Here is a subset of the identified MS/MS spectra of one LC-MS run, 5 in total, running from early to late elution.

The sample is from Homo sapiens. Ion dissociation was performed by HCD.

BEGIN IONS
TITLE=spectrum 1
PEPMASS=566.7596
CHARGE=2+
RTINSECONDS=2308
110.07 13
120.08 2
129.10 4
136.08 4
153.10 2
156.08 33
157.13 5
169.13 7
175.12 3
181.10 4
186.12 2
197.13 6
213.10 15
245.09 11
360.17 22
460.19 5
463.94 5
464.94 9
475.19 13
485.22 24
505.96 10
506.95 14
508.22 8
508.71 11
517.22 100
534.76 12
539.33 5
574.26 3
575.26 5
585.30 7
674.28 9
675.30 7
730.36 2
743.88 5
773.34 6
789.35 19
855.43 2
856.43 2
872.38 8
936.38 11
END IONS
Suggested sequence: VPM(+15.99)NTVDFGH
Confidence: 99%
Not ruled out: none
Mods: oxidation on M3; Calculated mass: 1131.5019 Da
Identified fragments:
mz,ion
110.07,immonium H
120.08,immonium F
156.08,y1
169.13,a2
197.13,b2
213.10,y2
245.09,internal PM(+15.99)
360.17,y3
460.19,y8-NH3++
475.19,y4
485.22,y9-CH4SO++
508.22,y9-H2O++
508.71,y9-NH3++
517.22,y9++
534.76,precursor-CH4SO++
574.26,y5
674.28,internal PM(+15.99)NTVD
773.34,b7
789.35,y7
936.38,y8

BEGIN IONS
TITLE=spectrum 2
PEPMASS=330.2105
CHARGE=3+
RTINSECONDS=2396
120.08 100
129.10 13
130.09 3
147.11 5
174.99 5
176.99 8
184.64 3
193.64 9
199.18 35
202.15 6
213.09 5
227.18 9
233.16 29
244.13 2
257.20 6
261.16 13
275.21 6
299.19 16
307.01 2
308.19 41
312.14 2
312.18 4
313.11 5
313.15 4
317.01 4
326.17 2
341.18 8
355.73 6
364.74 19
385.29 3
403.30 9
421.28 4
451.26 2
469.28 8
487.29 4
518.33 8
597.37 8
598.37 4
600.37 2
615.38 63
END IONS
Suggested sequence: FLLPDKKK
Confidence: 99%
Not ruled out: none
Mods: none; Calculated mass: 987.6117 Da
Identified fragments:
mz,ion
120.08,immonium F
129.10,y1-H2O
130.09,y1-NH3
147.11,y1
193.64,y3-NH3++
199.18,internal LL-CO
202.15,y3++
213.09,internal PD
227.18,internal LL
233.16,a2
244.13,internal DK
257.20,y2-H2O
261.16,b2
275.21,y2
299.19,y5-H2O++
308.19,y5++
326.17,internal LPD
341.18,internal PDK
355.73,y6-H2O++
364.74,y6++
385.29,y3-H2O
403.30,y3
421.28,y7++
469.28,internal PDKK
518.33,y4
597.37,y5-H2O
615.38,y5

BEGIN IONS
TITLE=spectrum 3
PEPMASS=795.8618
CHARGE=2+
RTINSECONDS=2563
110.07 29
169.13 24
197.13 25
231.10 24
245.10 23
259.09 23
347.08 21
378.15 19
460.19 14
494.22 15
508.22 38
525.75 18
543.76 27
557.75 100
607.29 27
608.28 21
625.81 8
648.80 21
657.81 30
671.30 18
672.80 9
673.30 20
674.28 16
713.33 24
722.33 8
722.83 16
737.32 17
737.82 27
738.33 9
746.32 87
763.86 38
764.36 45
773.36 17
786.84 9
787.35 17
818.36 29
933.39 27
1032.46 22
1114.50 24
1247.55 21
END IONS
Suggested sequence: VPM(+15.99)NTVDFGHVTEE
Confidence: 99%
Not ruled out: none
Mods: oxidation on M3; Calculated mass: 1589.7032 Da
Identified fragments:
mz,ion
110.07,immonium H
169.13,a2
197.13,b2
231.10,internal TE
245.10,internal PM(+15.99)
259.09,y2-H2O
378.15,y3
460.19,internal PM(+15.99)NT
557.75,b10++
607.29,b11++
648.80,b12-H2O++
657.81,b12++
671.30,y6
674.28,internal PM(+15.99)NTVD
713.33,b13-H2O++
722.33,b13++
737.32,y13-H2O++
737.82,y13-NH3++
746.32,y13++
763.86,precursor-CH4SO++
764.36,precursor-CH4SO++ M+1
773.36,b7
786.84,precursor-H2O++
787.35,precursor-NH3++
818.36,y7
933.39,y8
1032.46,y9
1114.50,b10
1247.55,y11

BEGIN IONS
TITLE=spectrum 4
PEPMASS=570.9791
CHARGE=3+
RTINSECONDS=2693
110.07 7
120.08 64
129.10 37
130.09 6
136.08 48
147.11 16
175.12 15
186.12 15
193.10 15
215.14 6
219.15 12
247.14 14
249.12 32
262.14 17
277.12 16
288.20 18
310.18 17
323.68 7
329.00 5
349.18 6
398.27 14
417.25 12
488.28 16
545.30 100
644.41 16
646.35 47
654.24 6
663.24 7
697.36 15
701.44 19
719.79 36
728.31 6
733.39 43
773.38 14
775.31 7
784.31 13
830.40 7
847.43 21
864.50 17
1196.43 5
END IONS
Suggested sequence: IGKVFVGYNSTGAELR
Confidence: 99%
Not ruled out: none
Mods: none; Calculated mass: 1709.9101 Da
Identified fragments:
mz,ion
120.08,immonium F
136.08,immonium Y
175.12,y1
186.12,internal GK
219.15,internal VF-CO
247.14,internal VF
288.20,y2
323.68,y6++
398.27,b4
417.25,y3
488.28,y4
545.30,y5
644.41,b6
646.35,y6
701.44,b7
733.39,y7
830.40,y8-NH3
847.43,y8
864.50,b8

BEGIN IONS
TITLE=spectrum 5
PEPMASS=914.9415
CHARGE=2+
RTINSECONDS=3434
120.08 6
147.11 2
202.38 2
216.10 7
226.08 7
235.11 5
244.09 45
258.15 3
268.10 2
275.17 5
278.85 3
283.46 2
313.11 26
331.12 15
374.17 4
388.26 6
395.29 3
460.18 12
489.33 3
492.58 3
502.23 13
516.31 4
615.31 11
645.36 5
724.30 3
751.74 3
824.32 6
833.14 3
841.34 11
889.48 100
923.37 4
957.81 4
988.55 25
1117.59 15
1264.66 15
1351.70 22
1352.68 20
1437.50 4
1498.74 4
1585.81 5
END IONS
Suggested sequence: NESFSFEVPFEQIQK
Confidence: 99%
Not ruled out: none
Mods: none; Calculated mass: 1827.8679 Da
Identified fragments:
mz,ion
120.08,immonium F
147.11,y1
216.10,a2
226.08,b2-H2O
235.11,internal SF
244.09,b2
258.15,y2-NH3
275.17,y2
313.11,b3-H2O
331.12,b3
374.17,internal PFE
388.26,y3
460.18,b4-H2O
502.23,internal PFEQ
516.31,y4
615.31,internal PFEQI
645.36,y5
841.34,b7
889.48,y7
923.37,b8-NH3
988.55,y8
1117.59,y9
1264.66,y10
1351.70,y11
1498.74,y12
1585.81,y13